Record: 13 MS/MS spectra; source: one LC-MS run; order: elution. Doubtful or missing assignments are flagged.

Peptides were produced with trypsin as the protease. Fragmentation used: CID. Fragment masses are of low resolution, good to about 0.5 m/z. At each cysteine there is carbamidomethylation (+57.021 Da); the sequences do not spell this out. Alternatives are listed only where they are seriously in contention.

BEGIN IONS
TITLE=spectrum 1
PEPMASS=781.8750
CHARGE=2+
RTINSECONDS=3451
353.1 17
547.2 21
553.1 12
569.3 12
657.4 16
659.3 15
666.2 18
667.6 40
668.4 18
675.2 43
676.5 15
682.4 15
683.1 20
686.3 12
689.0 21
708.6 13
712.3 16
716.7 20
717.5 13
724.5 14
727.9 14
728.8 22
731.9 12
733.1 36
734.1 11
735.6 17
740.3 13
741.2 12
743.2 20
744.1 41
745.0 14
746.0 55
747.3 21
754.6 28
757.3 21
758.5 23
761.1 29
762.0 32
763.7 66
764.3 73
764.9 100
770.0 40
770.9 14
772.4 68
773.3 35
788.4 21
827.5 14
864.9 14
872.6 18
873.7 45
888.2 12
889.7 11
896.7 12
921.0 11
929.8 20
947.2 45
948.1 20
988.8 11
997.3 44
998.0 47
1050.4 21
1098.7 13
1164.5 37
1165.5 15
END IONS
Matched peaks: {"y(5)": 547.2, "y(6) +Q": 675.2, "y(7) +L": 788.4, "y(9) +DF": 1050.4, "y(10) +N": 1164.5, "b(7)-18": 757.3, "precursor-18(2+)": 772.4, "y(10) iso1": 1165.5}
Candidate peptides:
#1 EVAVNDFLQADDAR (99%)
Modifications: none
Backbone bonds with an ion: 5 of 13

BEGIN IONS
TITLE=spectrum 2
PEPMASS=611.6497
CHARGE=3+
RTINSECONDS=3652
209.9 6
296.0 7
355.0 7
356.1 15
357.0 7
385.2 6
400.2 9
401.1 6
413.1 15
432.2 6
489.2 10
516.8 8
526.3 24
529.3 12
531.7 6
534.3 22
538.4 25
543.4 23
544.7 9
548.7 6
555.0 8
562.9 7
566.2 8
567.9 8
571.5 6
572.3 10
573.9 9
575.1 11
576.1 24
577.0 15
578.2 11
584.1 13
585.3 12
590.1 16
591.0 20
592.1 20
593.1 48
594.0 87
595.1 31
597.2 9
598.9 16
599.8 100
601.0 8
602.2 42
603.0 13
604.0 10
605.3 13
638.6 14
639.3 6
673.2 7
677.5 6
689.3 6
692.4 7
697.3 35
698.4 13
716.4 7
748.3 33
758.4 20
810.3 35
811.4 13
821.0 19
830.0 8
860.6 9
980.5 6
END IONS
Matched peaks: {"y(4)": 432.2, "y(8)": 748.3, "y(11)(2+) +TLL": 538.4, "b(7)": 602.2, "b(9) +GV": 758.4, "b(12)(2+) +TLL": 543.4, "b(19)(2+)": 830.0, "b(5)-18": 400.2, "b(12)-18(2+)": 534.3, "b(13)-18(2+)": 562.9, "b(16)-18(2+)": 692.4, "b(19)-18(2+)": 821.0, "y(5) or b(6)": 489.2}
Candidate peptides:
#1 GGTDSAIGVTLLGSDGTGVR (90%)
Modifications: none
Backbone bonds with an ion: 5 of 19

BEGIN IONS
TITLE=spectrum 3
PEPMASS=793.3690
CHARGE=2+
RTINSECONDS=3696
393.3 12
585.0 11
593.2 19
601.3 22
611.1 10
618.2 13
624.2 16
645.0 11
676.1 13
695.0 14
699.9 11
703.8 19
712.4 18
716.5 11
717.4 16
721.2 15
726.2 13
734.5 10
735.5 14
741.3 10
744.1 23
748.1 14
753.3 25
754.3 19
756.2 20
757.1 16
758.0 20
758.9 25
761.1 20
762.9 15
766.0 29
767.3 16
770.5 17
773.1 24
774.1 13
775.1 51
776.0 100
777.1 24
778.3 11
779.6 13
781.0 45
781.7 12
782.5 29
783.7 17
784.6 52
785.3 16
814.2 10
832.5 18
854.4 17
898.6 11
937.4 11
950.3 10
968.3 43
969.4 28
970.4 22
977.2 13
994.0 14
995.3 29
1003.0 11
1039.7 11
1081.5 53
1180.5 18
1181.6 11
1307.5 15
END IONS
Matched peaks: {"y(5)": 624.2, "y(6) +E": 753.3, "y(7) +T": 854.4, "y(8) +N": 968.3, "y(9) +I": 1081.5, "y(10) +V": 1180.5, "b(6)": 618.2, "b(6)-17": 601.3, "precursor-18(2+)": 784.6, "y(8) iso1": 969.4, "y(10) iso1": 1181.6}
Candidate peptides:
#1 SGNM(ox)VINTEWGSFK (99%)
Modifications: oxidation on M4
Backbone bonds with an ion: 6 of 13

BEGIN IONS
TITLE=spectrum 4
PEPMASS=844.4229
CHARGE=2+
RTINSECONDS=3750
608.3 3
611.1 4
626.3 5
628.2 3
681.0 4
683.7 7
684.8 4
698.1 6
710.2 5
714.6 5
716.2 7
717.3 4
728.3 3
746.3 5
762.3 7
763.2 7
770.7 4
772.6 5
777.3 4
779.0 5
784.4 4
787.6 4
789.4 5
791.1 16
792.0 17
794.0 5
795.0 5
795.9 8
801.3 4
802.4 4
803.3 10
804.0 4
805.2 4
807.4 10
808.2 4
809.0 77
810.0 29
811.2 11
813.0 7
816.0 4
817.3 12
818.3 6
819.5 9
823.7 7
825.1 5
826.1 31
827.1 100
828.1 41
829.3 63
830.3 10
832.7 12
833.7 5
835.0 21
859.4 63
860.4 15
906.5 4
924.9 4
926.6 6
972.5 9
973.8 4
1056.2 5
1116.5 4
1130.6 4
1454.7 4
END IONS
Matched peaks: {"y(7)": 762.3, "y(8) +P": 859.4, "y(9) +L": 972.5, "y(11) +SA": 1130.6, "b(7)": 716.2, "b(8) +L": 829.3, "b(14)": 1454.7, "b(7) iso1": 717.3, "b(8) iso1": 830.3, "y(8) iso1": 860.4}
Candidate peptides:
#1 EAEVESALPLQTSVSQ (90%)
Modifications: none
Backbone bonds with an ion: 5 of 15

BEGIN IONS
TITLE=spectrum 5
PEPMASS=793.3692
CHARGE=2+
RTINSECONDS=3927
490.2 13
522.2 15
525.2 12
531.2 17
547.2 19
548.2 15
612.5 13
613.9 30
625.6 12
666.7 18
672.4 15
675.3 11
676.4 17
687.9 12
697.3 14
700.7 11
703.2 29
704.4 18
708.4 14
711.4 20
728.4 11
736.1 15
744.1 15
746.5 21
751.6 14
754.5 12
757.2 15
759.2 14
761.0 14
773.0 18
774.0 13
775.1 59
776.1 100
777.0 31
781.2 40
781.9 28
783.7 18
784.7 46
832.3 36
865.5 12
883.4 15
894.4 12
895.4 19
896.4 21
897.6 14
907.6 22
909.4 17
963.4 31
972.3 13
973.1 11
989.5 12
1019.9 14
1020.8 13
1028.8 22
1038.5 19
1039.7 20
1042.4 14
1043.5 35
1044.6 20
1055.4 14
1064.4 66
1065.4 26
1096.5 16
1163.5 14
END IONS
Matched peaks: {"y(4)": 490.2, "y(6) +NV": 703.2, "y(7) +E": 832.3, "y(8) +M": 963.4, "y(9) +T": 1064.4, "y(10) +V": 1163.5, "b(5)": 522.2, "b(7) +TM": 754.5, "b(8) +E": 883.4, "b(10) +NV": 1096.5, "precursor-18(2+)": 784.7, "y(9) iso1": 1065.4}
Candidate peptides:
#1 GFAFVTMENVEDAR (90%)
Modifications: none
Backbone bonds with an ion: 6 of 13

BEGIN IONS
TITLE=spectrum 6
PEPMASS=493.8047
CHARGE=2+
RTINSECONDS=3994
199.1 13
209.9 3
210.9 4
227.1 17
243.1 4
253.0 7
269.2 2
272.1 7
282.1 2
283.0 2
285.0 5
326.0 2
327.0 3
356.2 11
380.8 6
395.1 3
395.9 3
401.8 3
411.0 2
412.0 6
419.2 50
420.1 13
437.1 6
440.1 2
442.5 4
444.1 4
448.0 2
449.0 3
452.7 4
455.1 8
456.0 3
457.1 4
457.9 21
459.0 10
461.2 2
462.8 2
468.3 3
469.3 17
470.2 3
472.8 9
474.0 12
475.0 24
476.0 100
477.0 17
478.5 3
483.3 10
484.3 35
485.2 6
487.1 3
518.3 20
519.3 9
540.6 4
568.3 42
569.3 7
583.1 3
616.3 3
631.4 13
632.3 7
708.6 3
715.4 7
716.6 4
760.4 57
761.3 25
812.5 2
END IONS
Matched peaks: {"y(2) +PR": 272.1, "y(3) +F": 419.2, "y(4) +V": 518.3, "y(5) +L": 631.4, "y(6) +E": 760.4, "b(2) +LL": 227.1, "b(3) +E": 356.2, "b(4) +L": 469.3, "b(5) +V": 568.3, "b(6) +F": 715.4, "b(7) +P": 812.5, "a(2)": 199.1, "precursor-18(2+)": 484.3, "y(3) iso1": 420.1, "b(4) iso1": 470.2, "y(4) iso1": 519.3, "b(5) iso1": 569.3, "y(6) iso1": 761.3}
Candidate peptides:
#1 LLELVFPR (99%)
Modifications: none
Backbone bonds with an ion: 6 of 7

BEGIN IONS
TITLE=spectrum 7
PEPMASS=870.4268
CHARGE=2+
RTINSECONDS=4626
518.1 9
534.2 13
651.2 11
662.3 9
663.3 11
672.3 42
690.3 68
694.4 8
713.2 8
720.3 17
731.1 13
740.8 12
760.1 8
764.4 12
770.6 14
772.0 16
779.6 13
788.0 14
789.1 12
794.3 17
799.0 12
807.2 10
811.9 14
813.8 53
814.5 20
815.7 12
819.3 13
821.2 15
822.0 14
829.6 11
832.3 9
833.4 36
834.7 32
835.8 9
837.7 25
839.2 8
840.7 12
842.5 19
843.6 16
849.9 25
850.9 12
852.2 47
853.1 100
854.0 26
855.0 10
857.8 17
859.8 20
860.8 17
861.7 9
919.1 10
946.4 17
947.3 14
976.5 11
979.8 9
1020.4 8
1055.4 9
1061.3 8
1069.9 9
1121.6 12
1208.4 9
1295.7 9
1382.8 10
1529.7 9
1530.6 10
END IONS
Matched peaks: {"y(4)": 518.1, "y(6) +SD": 720.3, "y(7) +L": 833.4, "y(8) +I": 946.4, "y(9) +D": 1061.3, "y(10) +F": 1208.4, "y(11) +S": 1295.7, "y(12) +S": 1382.8, "y(13) +F": 1529.7, "y(14)(2+) +P": 813.8, "b(7)": 794.3, "b(9) +IL": 1020.4, "y(13) iso1": 1530.6}
Candidate peptides:
#1 IPFSSFDILSDDEVR (99%)
Modifications: none
Backbone bonds with an ion: 10 of 14

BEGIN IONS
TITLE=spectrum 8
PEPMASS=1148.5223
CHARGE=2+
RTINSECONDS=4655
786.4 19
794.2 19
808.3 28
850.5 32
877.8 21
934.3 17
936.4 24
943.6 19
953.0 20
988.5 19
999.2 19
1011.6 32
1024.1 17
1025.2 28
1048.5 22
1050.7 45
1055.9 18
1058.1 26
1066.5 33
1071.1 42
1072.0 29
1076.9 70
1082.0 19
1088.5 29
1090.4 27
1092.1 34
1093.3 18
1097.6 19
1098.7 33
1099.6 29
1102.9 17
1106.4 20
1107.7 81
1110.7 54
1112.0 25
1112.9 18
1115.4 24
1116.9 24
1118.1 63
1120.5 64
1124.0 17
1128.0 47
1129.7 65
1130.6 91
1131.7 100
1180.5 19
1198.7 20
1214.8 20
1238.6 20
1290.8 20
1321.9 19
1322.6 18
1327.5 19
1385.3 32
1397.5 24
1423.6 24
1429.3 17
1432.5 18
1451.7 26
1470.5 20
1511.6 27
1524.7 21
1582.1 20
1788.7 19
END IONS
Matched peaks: {"y(8)": 808.3, "y(10) +GA": 936.4, "y(15)": 1423.6, "y(16) +T": 1524.7, "y(18) +TY": 1788.7, "y(22)(2+)": 1120.5}
Candidate peptides:
#1 GFGFVTYTSAEEAGAAITGM(ox)DGK (60%)
#2 something else (40%)

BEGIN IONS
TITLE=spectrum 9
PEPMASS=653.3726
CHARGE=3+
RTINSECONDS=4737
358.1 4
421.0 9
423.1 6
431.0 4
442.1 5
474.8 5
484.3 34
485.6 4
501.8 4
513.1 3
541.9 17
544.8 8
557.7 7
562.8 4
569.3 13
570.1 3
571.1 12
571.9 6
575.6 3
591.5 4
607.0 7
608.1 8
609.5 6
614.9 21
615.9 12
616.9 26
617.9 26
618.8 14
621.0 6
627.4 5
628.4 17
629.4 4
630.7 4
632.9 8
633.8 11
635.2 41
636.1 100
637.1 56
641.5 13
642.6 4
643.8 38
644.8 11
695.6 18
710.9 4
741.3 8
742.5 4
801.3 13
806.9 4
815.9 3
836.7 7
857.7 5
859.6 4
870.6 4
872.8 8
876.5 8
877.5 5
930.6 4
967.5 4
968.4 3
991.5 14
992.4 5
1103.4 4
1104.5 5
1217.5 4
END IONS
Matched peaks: {"y(6)": 628.4, "y(7) +L": 741.3, "y(8) +E": 870.6, "y(9) +P": 967.5, "y(9)(2+)": 484.3, "y(10)(2+) +D": 541.9, "y(13)(2+) +PPI": 695.6, "y(15)(2+) +PN": 801.3, "b(3) +ILM": 358.1, "b(5) +PN": 569.3, "b(8) +PPI": 876.5, "b(9) +D": 991.5, "b(10)(2+) +P": 544.8, "b(11) +E": 1217.5, "b(11)(2+)": 609.5, "b(5) iso1": 570.1, "y(6) iso1": 629.4, "y(7) iso1": 742.5, "b(8) iso1": 877.5, "y(9) iso1": 968.4, "b(9) iso1": 992.4}
Candidate peptides:
#1 ILMPNPPIDPELPAISIK (90%)
Modifications: none
Backbone bonds with an ion: 7 of 17

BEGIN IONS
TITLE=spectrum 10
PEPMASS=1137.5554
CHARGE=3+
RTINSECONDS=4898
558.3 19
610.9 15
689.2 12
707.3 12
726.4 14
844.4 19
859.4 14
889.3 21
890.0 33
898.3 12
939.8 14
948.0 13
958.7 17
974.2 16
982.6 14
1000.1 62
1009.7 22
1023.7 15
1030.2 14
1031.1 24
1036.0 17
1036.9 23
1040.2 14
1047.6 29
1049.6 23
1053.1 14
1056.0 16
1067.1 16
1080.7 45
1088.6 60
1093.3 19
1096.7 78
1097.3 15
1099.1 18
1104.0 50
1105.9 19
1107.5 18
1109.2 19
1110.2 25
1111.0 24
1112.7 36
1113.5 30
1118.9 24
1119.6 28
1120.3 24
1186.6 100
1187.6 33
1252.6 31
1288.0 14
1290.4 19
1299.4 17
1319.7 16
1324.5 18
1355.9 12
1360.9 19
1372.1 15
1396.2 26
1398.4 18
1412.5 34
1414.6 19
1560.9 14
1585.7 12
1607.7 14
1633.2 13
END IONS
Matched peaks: {"y(10)": 889.3, "y(13) +PSI": 1186.6, "y(17)(2+)": 844.4, "y(20)(2+) +PTL": 1000.1, "b(7)": 689.2, "b(13)": 1299.4, "b(14) +L": 1412.5, "b(21)(2+)": 1112.7, "b(27)(2+)": 1396.2, "b(31)(2+)": 1560.9, "b(33)(2+) +SG": 1633.2, "b(21)-18(2+)": 1104.0, "b(24)-18(2+)": 1252.6, "b(25)-18(2+)": 1288.0, "b(20)-18(2+) or y(21)-18(2+)": 1047.6, "y(13) iso1": 1187.6}
Candidate peptides:
#1 ACTALGDHGEESALPTLWDSLPSIAVVGGQSSGK (90%)
Modifications: only the fixed ones
Backbone bonds with an ion: 9 of 33

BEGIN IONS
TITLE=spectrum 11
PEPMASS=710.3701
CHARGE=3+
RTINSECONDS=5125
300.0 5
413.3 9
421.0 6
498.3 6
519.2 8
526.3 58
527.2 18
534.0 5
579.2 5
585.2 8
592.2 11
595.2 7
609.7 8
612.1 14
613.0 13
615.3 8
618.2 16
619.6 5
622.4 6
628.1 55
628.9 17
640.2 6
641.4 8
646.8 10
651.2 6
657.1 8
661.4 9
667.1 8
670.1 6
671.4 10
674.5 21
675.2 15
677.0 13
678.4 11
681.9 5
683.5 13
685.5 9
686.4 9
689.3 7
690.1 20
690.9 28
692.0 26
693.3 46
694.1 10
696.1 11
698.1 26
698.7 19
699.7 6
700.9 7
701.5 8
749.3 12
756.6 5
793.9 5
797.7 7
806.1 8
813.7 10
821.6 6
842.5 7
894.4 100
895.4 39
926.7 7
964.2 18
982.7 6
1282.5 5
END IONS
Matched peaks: {"y(4)": 519.2, "y(5) +V": 618.2, "y(6) +M": 749.3, "y(13)(2+)": 696.1, "b(3) +LAD": 300.0, "b(7)": 640.2, "b(14)(2+)": 641.4, "b(15)(2+) +V": 690.9, "b(17)(2+) +MV": 806.1, "y(16)-18(2+)": 842.5, "b(7)-18": 622.4, "b(15)-18(2+)": 681.9}
Candidate peptides:
#1 LADGAVLVVDAAEGVMVNTER (90%)
Modifications: none
Backbone bonds with an ion: 7 of 20

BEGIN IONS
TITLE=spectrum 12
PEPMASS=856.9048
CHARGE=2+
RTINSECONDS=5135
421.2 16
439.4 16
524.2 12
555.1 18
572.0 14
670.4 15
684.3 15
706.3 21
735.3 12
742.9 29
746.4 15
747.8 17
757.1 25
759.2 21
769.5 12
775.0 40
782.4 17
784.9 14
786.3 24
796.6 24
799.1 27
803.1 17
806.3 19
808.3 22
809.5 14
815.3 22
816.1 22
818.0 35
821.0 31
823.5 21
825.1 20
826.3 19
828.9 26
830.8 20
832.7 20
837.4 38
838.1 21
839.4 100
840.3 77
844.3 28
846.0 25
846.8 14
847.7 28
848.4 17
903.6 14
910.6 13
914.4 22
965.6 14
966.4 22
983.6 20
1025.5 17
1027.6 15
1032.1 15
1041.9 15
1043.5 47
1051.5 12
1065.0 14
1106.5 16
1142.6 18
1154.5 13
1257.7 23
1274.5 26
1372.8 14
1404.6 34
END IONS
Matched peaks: {"y(6)": 786.3, "y(7) +Q": 914.4, "y(8) +E": 1043.5, "y(9) +V": 1142.6, "y(9)(2+)": 572.0, "y(12)(2+) +LND": 742.9, "b(6)": 670.4, "b(11)": 1274.5, "y(3)-18": 421.2, "b(7)-17": 782.4, "y(3) or b(4)-17": 439.4, "precursor-18(2+)": 847.7}
Candidate peptides:
#1 DLLNDVEQSM(ox)IEYK (99%)
Modifications: oxidation on M10
Backbone bonds with an ion: 6 of 13

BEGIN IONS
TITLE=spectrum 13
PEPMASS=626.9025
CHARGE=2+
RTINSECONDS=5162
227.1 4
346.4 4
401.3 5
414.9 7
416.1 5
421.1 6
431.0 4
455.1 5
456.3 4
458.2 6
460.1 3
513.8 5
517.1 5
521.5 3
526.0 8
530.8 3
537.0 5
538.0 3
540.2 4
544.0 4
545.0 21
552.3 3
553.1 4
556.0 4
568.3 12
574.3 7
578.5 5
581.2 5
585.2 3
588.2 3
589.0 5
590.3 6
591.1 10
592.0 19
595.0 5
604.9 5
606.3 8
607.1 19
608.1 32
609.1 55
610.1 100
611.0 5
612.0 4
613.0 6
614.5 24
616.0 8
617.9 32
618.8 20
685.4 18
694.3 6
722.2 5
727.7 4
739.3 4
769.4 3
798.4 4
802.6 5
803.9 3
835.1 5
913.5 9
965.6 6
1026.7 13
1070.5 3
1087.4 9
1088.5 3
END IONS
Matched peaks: {"y(3) +ILR": 401.3, "y(6) +GNL": 685.4, "y(7) +L": 798.4, "y(8) +D": 913.5, "y(9) +L": 1026.7, "y(9)(2+)": 513.8, "b(5)": 568.3, "b(7) +GN": 739.3, "b(9) +LI": 965.6, "precursor-18(2+)": 617.9}
Candidate peptides:
#1 LLLDLGNLILR (99%)
Modifications: none
Backbone bonds with an ion: 7 of 10